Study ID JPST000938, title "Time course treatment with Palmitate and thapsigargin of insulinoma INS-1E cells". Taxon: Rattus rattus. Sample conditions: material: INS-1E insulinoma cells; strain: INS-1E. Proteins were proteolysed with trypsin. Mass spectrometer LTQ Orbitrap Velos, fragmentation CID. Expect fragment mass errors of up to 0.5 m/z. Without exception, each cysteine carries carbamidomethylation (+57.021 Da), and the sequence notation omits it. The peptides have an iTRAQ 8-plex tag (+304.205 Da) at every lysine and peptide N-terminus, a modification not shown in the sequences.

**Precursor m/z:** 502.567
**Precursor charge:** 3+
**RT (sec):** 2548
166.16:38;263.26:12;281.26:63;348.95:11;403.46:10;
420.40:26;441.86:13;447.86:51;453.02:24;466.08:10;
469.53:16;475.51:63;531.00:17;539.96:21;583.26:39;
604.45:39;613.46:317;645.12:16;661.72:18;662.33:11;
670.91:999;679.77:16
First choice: DYLAHSSM(+15.99)DF (prob. 99%)
Modified residues: oxidation on M8; Molecular formula: C59[13C]7H96N15[15N]O22S; Theoretical neutral mass: 1504.6811 Da; Share of listed intensity explained: 86%; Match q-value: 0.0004; Neutral mass: 1504.679 Da; Residues the ladder does not order: L3-H5
Assignments: 166.16 -> y1, 281.26 -> y2, 420.40 -> b1, 453.02 -> b5++, 539.96 -> b7++, 583.26 -> b2, 604.45 -> b8-H2O++, 613.46 -> b8++, 670.91 -> b9++